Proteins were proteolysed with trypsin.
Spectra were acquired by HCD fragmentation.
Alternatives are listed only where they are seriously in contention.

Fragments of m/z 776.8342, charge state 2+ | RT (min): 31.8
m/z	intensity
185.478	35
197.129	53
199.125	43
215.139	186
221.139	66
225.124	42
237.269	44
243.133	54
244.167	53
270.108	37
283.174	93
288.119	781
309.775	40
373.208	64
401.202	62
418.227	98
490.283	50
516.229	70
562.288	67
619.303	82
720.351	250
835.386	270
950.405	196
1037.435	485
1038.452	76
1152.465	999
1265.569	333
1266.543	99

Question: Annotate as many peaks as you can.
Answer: 418.227 -> y4, 562.288 -> y6 +GS, 619.303 -> y7 +G, 720.351 -> y8 +T, 835.386 -> y9 +D, 950.405 -> y10 +D, 1037.435 -> y11 +S, 1152.465 -> y12 +D, 288.119 -> b3 +SAE, 401.202 -> b4 +I, 516.229 -> b5 +D, 270.108 -> b3-18, 373.208 -> a4, 215.139 -> internal EI-28, 225.124 -> internal EI-18, 243.133 -> internal EI

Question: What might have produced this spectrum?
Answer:
1. SAEIDSDDTGGSAAQ(deam)K (confidence 99%)

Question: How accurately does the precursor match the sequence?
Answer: Error +0.1 ppm vs. calculated m/z 776.8341.

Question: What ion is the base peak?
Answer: The peak at m/z 1152.465 comes from y12, that is, the last 12 residues (DSDDTGGSAAQK), charge 1+.

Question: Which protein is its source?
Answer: Kinesin-1 heavy chain (KIF5B, P33176), residues 814 to 829.

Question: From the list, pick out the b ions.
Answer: b3, b4 and b5.